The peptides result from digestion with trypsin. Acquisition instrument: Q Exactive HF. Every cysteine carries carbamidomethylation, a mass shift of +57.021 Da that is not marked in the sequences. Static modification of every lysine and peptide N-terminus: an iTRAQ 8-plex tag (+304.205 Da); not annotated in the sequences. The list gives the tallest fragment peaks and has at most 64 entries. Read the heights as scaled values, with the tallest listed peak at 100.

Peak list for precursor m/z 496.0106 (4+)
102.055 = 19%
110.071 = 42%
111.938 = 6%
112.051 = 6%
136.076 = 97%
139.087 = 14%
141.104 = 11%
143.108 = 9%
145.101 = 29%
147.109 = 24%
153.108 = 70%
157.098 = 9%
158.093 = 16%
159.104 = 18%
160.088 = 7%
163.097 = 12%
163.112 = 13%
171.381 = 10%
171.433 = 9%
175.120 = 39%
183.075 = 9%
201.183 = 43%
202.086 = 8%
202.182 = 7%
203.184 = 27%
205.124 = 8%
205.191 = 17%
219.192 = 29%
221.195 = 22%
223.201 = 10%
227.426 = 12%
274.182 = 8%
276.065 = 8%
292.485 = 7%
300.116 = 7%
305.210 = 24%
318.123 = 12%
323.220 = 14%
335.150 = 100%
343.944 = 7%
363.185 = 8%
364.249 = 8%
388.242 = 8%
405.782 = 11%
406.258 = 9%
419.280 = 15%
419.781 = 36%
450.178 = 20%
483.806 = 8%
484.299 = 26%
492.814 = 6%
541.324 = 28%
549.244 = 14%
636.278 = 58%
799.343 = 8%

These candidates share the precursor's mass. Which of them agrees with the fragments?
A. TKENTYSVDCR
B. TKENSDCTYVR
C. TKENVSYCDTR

A (TKENTYSVDCR). Matched b and y ions: 10 for A, 6 for B and 5 for C.

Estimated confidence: near certain, 99%
Peak annotations: 335.15 y2, 136.08 immonium Y, 636.28 y5, 175.12 y1, 419.78 b2^2, 541.32 b4^2, 484.30 b3^2, 305.21 intact tag, 450.18 y3, 102.06 immonium E, 158.09 y1-17, 549.24 y4, 318.12 y2-17, 406.26 b1, 799.34 y6, 276.07 internal DC